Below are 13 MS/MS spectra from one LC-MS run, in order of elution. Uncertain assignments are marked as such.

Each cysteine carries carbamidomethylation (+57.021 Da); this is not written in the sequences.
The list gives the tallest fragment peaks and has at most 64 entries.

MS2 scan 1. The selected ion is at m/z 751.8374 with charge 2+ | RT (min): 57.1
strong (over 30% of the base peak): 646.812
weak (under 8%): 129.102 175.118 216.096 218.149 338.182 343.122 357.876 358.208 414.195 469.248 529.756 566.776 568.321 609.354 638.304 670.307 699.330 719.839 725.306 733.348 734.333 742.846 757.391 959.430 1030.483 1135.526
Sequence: no reliable match

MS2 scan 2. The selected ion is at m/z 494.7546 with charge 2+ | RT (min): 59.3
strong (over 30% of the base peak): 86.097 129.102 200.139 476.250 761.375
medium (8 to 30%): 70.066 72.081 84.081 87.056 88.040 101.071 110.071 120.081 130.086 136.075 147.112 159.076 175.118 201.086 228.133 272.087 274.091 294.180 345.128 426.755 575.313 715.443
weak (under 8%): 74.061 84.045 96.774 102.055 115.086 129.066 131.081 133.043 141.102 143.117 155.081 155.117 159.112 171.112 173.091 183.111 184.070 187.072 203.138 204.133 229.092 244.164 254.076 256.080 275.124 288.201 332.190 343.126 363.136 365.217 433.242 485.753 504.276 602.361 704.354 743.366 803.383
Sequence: no peptide assigned

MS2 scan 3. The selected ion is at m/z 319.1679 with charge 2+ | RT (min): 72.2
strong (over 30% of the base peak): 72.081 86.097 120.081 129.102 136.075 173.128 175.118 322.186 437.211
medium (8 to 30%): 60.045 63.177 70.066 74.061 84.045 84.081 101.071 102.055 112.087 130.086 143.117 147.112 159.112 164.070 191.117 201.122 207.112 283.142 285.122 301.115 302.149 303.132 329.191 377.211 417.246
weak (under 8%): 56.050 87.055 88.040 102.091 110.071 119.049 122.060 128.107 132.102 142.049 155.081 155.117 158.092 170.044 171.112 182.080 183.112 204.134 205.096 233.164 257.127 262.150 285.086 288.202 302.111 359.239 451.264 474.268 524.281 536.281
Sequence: unknown

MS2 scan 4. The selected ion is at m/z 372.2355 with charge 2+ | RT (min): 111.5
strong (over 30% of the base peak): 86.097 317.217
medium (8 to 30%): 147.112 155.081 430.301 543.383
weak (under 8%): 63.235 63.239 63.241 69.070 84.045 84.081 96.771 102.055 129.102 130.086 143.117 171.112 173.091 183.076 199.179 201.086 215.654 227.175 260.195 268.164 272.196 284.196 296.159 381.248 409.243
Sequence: EALIGIK - 90%
Peaks accounted for: {"86.097": "immonium L/I", "317.217": "y3", "147.112": "y1", "430.301": "y4", "543.383": "y5", "130.086": "y1-17", "199.179": "int LI-28", "129.102": "y1-18", "173.091": "a2", "183.076": "b2-18", "143.117": "int IG-28", "296.159": "b3-18", "102.055": "a1", "84.081": "immonium K-17", "260.195": "y2", "201.086": "b2", "171.112": "int IG", "272.196": "y5^2", "284.196": "int LIG", "84.045": "immonium E-18", "227.175": "int LI", "215.654": "y4^2", "409.243": "b4-18"}

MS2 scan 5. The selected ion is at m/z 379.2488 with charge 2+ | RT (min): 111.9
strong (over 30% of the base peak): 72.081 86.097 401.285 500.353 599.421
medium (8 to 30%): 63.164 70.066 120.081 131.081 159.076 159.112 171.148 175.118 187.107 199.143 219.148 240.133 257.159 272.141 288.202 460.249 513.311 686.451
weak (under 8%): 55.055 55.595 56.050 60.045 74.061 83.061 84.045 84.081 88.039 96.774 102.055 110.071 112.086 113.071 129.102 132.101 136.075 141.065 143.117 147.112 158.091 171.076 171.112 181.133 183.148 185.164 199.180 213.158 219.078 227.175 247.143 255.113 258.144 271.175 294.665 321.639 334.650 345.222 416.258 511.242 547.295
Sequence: SGIVILR - 55%
Peaks accounted for: {"72.081": "immonium V", "500.353": "y4", "401.285": "y3", "86.097": "immonium L/I", "175.118": "y1", "240.133": "b3-18", "288.202": "y2", "258.144": "b3", "143.117": "int GI-28", "271.175": "y2-17", "112.086": "immonium R-17", "60.045": "a1", "185.164": "int IV-28", "199.180": "int IL-28", "213.158": "int IV", "158.091": "y1-17", "227.175": "int IL", "171.112": "int GI"}

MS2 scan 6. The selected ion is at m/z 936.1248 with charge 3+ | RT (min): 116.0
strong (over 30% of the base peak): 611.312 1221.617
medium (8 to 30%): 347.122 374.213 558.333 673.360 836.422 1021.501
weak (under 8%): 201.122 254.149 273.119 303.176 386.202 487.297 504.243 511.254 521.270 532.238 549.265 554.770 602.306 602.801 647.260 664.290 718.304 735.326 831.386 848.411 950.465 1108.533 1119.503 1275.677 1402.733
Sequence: no confident match

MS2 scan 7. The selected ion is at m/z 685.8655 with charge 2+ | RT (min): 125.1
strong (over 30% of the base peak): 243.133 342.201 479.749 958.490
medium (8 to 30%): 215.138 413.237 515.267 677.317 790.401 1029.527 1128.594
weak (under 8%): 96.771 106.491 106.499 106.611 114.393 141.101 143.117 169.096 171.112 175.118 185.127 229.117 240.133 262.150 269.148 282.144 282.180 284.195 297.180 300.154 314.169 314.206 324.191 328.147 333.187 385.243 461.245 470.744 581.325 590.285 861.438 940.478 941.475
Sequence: no confident match

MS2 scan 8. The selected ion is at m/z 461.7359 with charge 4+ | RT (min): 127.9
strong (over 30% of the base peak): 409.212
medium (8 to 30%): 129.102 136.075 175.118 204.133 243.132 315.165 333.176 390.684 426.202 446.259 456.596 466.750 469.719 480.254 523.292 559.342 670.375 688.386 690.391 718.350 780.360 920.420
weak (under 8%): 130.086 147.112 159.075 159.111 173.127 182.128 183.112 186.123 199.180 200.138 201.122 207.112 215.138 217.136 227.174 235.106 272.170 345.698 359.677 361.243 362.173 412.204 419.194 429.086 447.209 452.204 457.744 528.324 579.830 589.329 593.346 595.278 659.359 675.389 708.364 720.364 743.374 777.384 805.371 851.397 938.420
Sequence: none found

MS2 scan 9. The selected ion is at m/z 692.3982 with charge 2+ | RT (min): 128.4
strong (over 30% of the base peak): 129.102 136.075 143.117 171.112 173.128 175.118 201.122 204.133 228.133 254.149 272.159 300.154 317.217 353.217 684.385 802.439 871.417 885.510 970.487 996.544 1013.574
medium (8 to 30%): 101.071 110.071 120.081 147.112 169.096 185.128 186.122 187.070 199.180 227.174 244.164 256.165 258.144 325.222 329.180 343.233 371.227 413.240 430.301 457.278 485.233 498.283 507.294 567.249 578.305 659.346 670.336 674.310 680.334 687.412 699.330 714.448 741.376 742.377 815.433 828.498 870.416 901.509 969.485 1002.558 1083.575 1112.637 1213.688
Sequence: no confident match

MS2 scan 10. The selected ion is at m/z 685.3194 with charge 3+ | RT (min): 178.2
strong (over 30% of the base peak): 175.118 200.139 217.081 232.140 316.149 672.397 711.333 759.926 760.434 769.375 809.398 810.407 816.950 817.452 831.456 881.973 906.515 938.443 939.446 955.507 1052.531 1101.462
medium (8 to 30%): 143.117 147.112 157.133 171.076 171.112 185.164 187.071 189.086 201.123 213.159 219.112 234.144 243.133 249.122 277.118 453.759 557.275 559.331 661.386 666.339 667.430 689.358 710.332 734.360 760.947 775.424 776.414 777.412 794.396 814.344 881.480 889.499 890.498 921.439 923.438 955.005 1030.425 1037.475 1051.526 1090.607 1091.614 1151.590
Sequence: unidentified

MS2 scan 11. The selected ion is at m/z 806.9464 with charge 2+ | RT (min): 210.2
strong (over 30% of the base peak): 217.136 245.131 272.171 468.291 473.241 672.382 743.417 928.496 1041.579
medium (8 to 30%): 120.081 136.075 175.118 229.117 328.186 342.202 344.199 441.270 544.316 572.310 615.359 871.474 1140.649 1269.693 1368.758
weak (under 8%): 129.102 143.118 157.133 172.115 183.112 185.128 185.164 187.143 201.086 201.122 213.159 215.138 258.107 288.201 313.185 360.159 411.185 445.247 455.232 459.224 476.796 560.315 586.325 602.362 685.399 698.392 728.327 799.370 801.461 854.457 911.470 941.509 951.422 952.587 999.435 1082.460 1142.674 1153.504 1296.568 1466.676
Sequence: unidentified

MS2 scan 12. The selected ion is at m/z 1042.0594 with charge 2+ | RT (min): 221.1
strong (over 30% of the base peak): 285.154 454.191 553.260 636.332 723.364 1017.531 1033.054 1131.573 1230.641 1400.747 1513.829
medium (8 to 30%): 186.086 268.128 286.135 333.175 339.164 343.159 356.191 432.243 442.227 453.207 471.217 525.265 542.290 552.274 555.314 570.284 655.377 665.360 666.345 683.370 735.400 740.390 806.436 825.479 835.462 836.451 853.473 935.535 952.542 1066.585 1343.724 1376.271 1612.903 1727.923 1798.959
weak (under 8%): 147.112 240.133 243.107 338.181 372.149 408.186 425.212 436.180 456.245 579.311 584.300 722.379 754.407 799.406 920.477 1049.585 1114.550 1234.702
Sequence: unassigned

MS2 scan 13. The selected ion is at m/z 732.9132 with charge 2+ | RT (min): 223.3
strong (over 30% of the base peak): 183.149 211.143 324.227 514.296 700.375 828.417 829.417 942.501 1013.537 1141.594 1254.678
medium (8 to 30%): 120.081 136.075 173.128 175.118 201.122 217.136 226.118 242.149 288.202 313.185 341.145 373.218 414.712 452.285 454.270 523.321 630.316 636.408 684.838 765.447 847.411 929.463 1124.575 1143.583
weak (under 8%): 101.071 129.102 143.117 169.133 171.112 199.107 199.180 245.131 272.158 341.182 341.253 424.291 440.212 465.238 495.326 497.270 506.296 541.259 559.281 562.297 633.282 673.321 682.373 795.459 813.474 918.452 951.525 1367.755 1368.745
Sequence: unknown

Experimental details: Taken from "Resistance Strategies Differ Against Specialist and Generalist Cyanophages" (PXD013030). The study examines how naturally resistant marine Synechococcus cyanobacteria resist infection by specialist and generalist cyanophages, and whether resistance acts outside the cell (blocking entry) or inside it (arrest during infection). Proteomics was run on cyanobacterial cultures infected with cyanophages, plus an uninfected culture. Experimental condition: organism: Synechococcus; treatment: cyanophage infection. Enzyme used for proteolysis: trypsin. The measurements used Q Exactive as the mass spectrometer and HCD for fragmentation.